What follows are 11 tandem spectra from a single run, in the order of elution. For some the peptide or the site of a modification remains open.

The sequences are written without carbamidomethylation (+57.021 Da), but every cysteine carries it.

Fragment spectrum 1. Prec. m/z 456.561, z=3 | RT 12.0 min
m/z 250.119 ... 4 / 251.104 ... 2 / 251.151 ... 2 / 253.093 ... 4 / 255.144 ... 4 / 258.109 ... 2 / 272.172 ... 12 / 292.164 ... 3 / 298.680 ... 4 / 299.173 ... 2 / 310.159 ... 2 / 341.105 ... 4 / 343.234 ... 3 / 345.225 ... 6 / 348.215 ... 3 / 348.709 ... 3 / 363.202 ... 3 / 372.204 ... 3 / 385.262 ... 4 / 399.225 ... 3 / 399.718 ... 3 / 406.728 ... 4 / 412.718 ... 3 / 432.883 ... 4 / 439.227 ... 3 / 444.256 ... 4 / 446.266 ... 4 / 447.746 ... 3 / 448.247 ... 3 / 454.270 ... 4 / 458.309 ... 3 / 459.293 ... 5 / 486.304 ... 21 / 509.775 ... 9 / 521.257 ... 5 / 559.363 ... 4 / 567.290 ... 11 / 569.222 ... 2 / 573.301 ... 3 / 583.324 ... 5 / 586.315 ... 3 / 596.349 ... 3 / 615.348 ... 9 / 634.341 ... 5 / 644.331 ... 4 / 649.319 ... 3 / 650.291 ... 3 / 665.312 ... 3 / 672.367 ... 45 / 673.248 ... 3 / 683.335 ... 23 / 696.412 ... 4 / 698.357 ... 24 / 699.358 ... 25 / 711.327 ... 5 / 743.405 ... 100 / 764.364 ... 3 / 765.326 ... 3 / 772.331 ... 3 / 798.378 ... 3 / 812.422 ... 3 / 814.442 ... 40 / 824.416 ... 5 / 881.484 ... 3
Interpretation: AYDHGEVHLQAK
Chance of being right: 85%
Molecular formula: C60H90N18O19
Intensity explained: 9%
Cleavages seen: 7 of 11
Organism: Myxococcus xanthus
Observed mass: 1366.661 Da
Termini: one end was not made by the enzyme
Residues whose order the peaks leave open: G5-E6, L9-K12
Explained peaks: [(567.29, "y10^2"), (509.78, "y9^2"), (459.29, "y4"), (298.68, "y5^2"), (432.88, "y11^3"), (881.48, "y8"), (596.35, "y5"), (772.33, "b7"), (348.22, "y6^2")]

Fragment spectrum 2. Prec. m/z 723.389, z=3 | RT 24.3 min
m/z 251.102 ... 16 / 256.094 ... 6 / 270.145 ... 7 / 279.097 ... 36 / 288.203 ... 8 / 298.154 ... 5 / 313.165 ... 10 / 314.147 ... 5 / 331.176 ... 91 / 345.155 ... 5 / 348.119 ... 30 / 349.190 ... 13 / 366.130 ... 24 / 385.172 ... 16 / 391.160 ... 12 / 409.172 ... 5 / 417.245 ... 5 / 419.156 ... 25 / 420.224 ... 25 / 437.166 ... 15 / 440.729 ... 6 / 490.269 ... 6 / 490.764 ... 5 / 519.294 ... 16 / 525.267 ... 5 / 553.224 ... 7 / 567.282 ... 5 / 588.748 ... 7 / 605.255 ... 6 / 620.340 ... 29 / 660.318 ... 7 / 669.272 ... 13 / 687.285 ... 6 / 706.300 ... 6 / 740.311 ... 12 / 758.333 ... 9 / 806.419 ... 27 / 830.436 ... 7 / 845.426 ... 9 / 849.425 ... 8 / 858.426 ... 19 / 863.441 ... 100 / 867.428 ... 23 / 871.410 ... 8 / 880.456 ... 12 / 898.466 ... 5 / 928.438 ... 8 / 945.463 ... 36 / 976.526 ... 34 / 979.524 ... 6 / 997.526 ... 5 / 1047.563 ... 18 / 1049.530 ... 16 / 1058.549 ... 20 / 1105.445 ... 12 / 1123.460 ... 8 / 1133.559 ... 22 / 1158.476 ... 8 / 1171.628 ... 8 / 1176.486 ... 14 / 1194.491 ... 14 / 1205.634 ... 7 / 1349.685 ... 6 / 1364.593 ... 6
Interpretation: VQAEIQAGTVIIN[+0.9840]GQVEGNVK
Chance of being right: 90%
Molecular formula: C93H158N26O33
Intensity explained: 12%
Cleavages seen: 6 of 20
Observed mass: 2167.145 Da
Residues whose order the peaks leave open: V1-T9, G14-E17, G18-K21
Explained peaks: [(945.46, "y9"), (1058.55, "y10"), (880.46, "b9-H2O"), (928.44, "y9-NH3"), (1171.63, "y11"), (830.44, "y8"), (979.52, "b10-H2O"), (898.47, "b9"), (417.25, "y4"), (997.53, "b10")]

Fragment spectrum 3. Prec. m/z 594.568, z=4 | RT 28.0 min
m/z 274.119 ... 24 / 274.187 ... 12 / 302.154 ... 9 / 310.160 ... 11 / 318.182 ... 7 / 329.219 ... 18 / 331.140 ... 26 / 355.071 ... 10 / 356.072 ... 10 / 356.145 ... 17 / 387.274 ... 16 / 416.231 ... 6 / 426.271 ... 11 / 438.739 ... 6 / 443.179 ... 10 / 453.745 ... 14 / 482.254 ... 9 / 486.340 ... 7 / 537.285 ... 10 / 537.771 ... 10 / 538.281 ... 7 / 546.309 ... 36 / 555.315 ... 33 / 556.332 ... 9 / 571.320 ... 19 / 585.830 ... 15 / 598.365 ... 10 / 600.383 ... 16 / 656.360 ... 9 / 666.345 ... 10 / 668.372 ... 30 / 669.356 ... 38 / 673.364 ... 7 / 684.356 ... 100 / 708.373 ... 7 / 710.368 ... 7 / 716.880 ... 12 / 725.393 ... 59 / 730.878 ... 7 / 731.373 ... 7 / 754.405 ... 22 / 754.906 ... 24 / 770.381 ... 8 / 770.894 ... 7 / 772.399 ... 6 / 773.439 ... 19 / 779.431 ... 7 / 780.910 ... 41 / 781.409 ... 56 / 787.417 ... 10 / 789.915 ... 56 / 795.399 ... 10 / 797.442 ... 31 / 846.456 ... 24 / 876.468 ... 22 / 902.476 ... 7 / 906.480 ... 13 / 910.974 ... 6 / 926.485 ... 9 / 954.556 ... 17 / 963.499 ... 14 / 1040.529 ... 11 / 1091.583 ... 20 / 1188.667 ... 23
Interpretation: KLSPEEIENFPHK[+226.0776]NVIVR
Chance of being right: 90%
Molecular formula: C107H171N29O30S
Intensity explained: 59%
Cleavages seen: 14 of 17
Observed mass: 2374.243 Da
Residues whose order the peaks leave open: K1-S3, V17-R18
Explained peaks: [(684.36, "b6"), (725.39, "y10^2"), (789.92, "y11^2"), (781.41, "y11-NH3^2"), (780.91, "y11-H2O^2"), (546.31, "y7^2"), (555.32, "b5"), (797.44, "b7"), (668.37, "y9^2"), (846.46, "y12^2"), (1188.67, "y8"), (329.22, "b3"), (954.56, "y6"), (356.15, "int. PEE"), (387.27, "y3"), (600.38, "y5"), (274.19, "y2"), (716.88, "y10-NH3^2"), (1040.53, "b9"), (426.27, "b4"), (666.35, "b6-H2O"), (443.18, "int. SPEE"), (656.36, "a6"), (926.49, "b8"), (486.34, "y4"), (779.43, "b7-H2O"), (910.97, "y13^2")]

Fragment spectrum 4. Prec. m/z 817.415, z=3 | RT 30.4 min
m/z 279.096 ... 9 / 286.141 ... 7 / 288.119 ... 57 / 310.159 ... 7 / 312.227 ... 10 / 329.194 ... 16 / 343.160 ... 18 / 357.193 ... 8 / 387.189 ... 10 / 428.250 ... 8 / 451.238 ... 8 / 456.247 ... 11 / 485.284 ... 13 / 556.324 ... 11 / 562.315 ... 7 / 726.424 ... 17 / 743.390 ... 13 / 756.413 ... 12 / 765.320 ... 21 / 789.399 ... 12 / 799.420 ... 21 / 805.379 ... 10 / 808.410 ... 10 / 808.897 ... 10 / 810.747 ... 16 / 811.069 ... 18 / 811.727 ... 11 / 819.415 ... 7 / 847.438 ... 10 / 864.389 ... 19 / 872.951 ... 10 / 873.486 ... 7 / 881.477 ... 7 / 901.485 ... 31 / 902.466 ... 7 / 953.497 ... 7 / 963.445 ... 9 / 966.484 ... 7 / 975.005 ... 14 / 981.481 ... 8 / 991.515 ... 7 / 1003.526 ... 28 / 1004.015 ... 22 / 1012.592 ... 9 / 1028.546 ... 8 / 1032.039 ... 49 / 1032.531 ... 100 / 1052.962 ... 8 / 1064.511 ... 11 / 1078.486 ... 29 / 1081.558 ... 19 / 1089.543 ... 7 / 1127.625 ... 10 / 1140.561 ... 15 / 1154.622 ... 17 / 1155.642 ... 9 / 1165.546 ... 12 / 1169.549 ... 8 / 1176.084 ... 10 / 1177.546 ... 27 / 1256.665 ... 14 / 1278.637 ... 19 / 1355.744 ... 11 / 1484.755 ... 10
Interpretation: TGEVGGFGFLEVEDTGKGIAPNVR isolated at M+1
Chance of being right: 99%
Molecular formula: C108H169N29O36
Intensity explained: 39%
Cleavages seen: 15 of 23
Organism: Myxococcus xanthus
Observed mass: 2449.223 Da (M+1 peak)
Residues whose order the peaks leave open: T1-E3, T15-K17, G18-I19, P21-R24
Explained peaks: [(288.12, "b3"), (1032.04, "y20^2"), (901.49, "y17^2"), (1003.53, "y19^2"), (799.42, "y15^2"), (1081.56, "y21^2"), (343.16, "int. GEVG"), (811.07, "parent-H2O^3"), (726.42, "y7"), (975.01, "y18^2"), (1256.67, "y12"), (485.28, "y4"), (1355.74, "y13"), (556.32, "y5"), (1484.76, "y14"), (387.19, "b4"), (872.95, "y16^2"), (1127.63, "y11"), (1012.59, "y10"), (966.48, "y18-NH3^2"), (286.14, "int. GEV")]

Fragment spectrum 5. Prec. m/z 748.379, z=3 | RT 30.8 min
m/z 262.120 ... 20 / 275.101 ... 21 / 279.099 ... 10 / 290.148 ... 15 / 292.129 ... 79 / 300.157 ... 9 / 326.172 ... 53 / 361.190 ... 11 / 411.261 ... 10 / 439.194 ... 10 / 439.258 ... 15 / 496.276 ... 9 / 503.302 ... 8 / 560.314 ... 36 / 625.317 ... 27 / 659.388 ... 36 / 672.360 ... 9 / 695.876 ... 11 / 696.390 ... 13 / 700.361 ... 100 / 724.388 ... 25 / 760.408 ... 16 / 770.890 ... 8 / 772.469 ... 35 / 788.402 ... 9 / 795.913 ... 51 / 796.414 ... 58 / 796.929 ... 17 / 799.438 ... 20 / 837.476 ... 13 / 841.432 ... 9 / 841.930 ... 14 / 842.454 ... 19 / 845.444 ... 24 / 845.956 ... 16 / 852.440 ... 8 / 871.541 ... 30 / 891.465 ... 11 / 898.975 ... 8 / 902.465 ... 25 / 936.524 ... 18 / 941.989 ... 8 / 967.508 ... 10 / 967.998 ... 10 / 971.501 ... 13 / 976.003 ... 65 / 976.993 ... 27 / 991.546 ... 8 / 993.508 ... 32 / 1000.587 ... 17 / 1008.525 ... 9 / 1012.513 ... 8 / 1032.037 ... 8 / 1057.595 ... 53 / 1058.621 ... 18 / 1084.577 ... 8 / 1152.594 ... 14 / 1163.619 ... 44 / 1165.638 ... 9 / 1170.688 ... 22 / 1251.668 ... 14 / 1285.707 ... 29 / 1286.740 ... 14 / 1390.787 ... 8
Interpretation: YQFNVAENIGLGHVPALEDR isolated at M+1
Chance of being right: 99%
Molecular formula: C100H152N28O31
Intensity explained: 47%
Cleavages seen: 11 of 19
Observed mass: 2242.115 Da (M+1 peak)
Residues whose order the peaks leave open: Y1-Q2, N8-I9, G10-L11, G12-H13, P15-E18, D19-R20
Explained peaks: [(700.36, "y6"), (292.13, "b2"), (976.00, "y18^2"), (796.41, "y15^2 isotope"), (795.91, "y15^2"), (1163.62, "y11"), (993.51, "y9"), (976.99, "b18^2"), (902.47, "y17^2"), (845.44, "y16^2"), (275.10, "b2-NH3"), (799.44, "y7"), (262.12, "int. FN"), (760.41, "y14^2"), (290.15, "y2"), (695.88, "y13^2"), (967.51, "y18-NH3^2"), (439.19, "b3"), (968.00, "b18-H2O^2"), (300.16, "int. VAE")]

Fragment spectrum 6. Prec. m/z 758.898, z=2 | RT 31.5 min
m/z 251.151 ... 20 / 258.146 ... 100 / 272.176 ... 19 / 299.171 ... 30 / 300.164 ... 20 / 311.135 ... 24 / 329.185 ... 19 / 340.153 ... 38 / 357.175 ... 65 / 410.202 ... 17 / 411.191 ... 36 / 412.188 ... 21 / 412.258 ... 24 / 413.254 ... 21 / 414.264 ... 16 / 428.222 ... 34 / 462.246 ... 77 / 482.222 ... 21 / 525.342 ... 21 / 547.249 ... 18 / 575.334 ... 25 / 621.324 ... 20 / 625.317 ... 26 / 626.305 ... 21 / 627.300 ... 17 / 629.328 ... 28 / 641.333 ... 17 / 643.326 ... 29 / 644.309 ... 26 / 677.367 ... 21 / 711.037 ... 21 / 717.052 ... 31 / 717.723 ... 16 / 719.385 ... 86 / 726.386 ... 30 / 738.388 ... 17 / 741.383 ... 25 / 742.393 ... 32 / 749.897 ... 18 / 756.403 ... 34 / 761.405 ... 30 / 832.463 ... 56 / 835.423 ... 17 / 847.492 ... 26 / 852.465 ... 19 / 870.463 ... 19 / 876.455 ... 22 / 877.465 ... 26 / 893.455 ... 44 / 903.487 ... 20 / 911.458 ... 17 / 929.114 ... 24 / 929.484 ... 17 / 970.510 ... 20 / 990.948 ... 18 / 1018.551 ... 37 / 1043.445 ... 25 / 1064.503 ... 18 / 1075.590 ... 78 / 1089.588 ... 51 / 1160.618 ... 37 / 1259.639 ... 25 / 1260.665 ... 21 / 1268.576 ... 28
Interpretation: QDLAAWLPHAGVPAA
Chance of being right: 90%
Molecular formula: C70H105N19O19
Intensity explained: 41%
Cleavages seen: 6 of 14
Organism: Myxococcus xanthus
Observed mass: 1515.781 Da
Termini: one end was not made by the enzyme
Residues whose order the peaks leave open: Q1-L3, P8-V12, P13-A15
Explained peaks: [(258.15, "y3"), (719.39, "y8"), (462.25, "int. PHAGV"), (357.18, "b3"), (832.46, "y9"), (1089.59, "y11"), (340.15, "b3-NH3"), (1160.62, "y12"), (1018.55, "y10"), (411.19, "b4-NH3"), (428.22, "b4"), (877.47, "b8-H2O"), (1259.64, "b12"), (482.22, "b5-NH3"), (621.32, "b12-H2O^2"), (329.19, "a3"), (749.90, "parent-H2O^2"), (410.20, "b4-H2O")]

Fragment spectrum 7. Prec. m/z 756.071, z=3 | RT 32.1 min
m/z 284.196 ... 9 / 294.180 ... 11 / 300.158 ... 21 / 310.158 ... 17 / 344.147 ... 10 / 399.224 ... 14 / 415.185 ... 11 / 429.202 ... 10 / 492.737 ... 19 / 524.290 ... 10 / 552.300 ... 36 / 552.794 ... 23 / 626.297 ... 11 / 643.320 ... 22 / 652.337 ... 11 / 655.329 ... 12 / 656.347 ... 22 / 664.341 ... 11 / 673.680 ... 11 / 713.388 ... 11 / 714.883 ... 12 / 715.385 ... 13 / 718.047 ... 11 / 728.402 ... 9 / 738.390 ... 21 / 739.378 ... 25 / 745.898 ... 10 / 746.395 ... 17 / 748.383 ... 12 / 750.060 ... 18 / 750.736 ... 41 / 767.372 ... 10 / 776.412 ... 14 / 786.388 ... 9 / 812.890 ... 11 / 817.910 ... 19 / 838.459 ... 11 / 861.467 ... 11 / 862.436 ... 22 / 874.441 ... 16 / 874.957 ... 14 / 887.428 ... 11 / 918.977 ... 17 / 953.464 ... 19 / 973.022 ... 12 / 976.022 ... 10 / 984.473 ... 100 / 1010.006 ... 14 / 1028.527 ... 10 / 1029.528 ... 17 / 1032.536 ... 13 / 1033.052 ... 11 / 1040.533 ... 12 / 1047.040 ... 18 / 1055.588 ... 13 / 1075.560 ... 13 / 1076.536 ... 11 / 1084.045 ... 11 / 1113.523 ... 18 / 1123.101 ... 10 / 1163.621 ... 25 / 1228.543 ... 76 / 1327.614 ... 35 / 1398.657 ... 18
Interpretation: none found
Observed mass: 2265.191 Da

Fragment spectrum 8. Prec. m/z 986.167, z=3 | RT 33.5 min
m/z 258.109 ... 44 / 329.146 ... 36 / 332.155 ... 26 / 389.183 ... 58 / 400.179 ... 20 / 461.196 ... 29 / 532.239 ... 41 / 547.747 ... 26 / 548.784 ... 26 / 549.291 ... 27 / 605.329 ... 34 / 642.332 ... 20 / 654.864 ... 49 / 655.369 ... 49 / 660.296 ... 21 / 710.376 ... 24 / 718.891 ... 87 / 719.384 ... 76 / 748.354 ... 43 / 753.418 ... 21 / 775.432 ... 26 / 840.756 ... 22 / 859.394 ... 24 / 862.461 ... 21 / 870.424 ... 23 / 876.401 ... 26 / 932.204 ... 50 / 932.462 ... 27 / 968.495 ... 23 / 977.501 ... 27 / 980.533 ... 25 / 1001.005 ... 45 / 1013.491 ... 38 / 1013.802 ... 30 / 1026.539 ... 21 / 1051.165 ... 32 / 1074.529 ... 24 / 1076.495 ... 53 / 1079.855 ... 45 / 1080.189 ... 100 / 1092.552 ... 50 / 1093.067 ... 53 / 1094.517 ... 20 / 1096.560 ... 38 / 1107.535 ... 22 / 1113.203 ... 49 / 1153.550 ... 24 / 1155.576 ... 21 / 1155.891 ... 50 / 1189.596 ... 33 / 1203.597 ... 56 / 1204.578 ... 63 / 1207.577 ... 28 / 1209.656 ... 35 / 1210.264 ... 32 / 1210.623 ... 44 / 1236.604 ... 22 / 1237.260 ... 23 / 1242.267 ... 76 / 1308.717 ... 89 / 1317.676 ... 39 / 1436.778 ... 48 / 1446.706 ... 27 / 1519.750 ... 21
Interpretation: IAGQSPLKEGDLVQIGDYDLALQAEGAAN
Chance of being right: 90%
Molecular formula: C128H206N34O46
Intensity explained: 31%
Cleavages seen: 10 of 28
Observed mass: 2955.479 Da
Termini: one end was not made by the enzyme
Residues whose order the peaks leave open: I1-D11, G16-A21, G26-N29
Explained peaks: [(1308.72, "b13"), (718.89, "b14^2"), (1092.55, "b21^2"), (655.37, "b13^2 isotope"), (654.86, "b13^2"), (1436.78, "b14"), (258.11, "y3-NH3"), (532.24, "y6"), (1096.56, "b11"), (329.15, "int. QAE"), (1209.66, "b12"), (605.33, "b12^2"), (461.20, "y5"), (332.16, "y4"), (775.43, "b15^2"), (548.78, "b11^2"), (710.38, "b14-NH3^2"), (660.30, "y7")]

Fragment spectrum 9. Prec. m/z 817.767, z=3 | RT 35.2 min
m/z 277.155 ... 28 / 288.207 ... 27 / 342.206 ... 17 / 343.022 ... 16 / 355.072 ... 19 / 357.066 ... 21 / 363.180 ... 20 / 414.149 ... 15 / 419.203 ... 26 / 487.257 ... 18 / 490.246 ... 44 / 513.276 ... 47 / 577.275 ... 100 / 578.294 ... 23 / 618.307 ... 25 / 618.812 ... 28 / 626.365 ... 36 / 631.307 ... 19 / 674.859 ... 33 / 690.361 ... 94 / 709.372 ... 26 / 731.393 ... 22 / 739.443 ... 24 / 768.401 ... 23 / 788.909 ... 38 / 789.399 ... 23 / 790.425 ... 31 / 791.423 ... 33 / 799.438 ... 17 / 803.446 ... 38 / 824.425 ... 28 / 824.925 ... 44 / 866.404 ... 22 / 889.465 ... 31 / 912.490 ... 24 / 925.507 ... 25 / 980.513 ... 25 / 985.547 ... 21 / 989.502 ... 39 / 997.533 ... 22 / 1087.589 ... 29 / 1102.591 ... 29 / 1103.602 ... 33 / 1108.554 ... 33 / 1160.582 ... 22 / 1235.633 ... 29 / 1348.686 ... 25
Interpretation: YLSGQPHQPQVLLDALISAPM[+15.9949]R isolated at M+1
Chance of being right: 85%
Molecular formula: C109H176N30O32S
Intensity explained: 63%
Cleavages seen: 10 of 21
Organism: Myxococcus xanthus
Observed mass: 2450.279 Da (M+1 peak)
Residues whose order the peaks leave open: Y1-L2, S3-V11, P20-R22
Explained peaks: [(577.28, "y5"), (690.36, "y6"), (513.28, "y5-CH4SO"), (824.93, "b15^2 isotope"), (490.25, "y4"), (989.50, "y9"), (803.45, "y7"), (788.91, "b14^2"), (626.37, "y6-CH4SO"), (1103.60, "y10 isotope"), (674.86, "b12^2"), (1235.63, "b11"), (1102.59, "y10"), (1087.59, "y20^2"), (277.16, "b2"), (618.81, "b11^2 isotope"), (824.43, "b15^2"), (419.20, "y3"), (925.51, "y9-CH4SO"), (1348.69, "b12"), (618.31, "b11^2"), (739.44, "y7-CH4SO"), (731.39, "b13^2"), (363.18, "int. QPH")]

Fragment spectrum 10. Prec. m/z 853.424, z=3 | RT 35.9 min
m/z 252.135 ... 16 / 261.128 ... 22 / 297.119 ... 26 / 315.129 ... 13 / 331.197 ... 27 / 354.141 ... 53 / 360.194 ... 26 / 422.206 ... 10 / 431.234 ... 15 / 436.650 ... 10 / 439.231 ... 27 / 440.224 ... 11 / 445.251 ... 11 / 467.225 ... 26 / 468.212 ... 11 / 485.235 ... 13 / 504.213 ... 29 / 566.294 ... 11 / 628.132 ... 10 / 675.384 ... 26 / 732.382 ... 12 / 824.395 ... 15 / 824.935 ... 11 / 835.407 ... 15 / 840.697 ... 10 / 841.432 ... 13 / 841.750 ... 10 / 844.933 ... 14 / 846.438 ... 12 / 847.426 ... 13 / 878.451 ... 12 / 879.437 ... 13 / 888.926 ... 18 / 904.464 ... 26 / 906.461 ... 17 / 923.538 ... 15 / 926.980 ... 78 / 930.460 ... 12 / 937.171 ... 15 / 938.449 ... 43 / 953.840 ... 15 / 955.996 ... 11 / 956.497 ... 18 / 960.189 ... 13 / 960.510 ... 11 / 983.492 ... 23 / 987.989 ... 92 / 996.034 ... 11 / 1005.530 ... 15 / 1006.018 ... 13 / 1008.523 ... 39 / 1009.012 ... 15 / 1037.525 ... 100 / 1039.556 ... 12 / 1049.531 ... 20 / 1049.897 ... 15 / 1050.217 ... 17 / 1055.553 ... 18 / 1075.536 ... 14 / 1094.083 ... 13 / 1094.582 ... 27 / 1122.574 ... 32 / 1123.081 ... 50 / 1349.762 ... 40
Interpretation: EGQGLVVVEAM[+15.9949]K[+226.0776]MENELKSPK
Chance of being right: 30%
Observed mass: 2557.250 Da
Explained peaks: [(1037.53, "y16^2"), (987.99, "y15^2"), (354.14, "b4-H2O"), (1123.08, "y18^2 isotope"), (938.45, "y14^2"), (1122.57, "y18^2"), (1094.58, "y17^2 isotope"), (331.20, "y3"), (467.23, "b5-H2O"), (297.12, "b3-H2O"), (888.93, "y13^2"), (824.40, "y12^2"), (1075.54, "y9"), (1094.08, "y17^2"), (847.43, "parent-H2O^3"), (315.13, "b3"), (485.24, "b5"), (566.29, "b6-H2O"), (468.21, "b5-NH3")]

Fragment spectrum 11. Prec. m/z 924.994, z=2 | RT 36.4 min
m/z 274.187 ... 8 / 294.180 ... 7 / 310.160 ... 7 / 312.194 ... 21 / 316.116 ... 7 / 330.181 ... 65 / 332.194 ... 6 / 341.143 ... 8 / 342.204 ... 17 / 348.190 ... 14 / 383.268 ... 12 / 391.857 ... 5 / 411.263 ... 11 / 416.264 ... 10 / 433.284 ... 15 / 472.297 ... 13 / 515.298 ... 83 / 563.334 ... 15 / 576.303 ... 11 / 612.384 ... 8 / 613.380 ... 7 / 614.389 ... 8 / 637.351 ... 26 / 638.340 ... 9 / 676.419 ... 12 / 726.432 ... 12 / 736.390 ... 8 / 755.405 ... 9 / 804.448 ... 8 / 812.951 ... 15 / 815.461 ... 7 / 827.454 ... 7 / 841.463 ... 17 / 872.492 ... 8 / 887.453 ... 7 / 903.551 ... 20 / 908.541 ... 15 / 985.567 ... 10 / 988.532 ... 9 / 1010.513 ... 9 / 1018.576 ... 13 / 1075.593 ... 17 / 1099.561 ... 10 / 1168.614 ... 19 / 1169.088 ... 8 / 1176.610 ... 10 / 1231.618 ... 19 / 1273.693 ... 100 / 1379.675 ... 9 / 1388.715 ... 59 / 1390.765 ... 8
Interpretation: FSLIDPTGN[+0.9840]NIIFIQR
Chance of being right: 95%
Molecular formula: C85H133N21O25
Intensity explained: 45%
Cleavages seen: 9 of 15
Organism: Myxococcus xanthus
Observed mass: 1847.973 Da
Residues whose order the peaks leave open: F1-L3, P6-T7, N10-I11, I14-R16
Explained peaks: [(1273.69, "y11"), (330.18, "b3-H2O"), (1388.72, "y12"), (637.35, "y11^2"), (903.55, "y7"), (342.20, "int. LID"), (1075.59, "y9"), (563.33, "y4"), (348.19, "b3"), (1018.58, "y8"), (676.42, "y5"), (576.30, "b5"), (416.26, "y3")]

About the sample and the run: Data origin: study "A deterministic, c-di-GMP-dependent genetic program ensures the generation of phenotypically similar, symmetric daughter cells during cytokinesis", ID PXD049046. The sample originates from Myxococcus xanthus. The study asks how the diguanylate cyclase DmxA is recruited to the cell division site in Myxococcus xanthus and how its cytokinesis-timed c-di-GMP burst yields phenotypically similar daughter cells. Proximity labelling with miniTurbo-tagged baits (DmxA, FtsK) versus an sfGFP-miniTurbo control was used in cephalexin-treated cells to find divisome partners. The proteins underwent trypsin digestion. MS/MS on Orbitrap Exploris 480, fragmentation by HCD.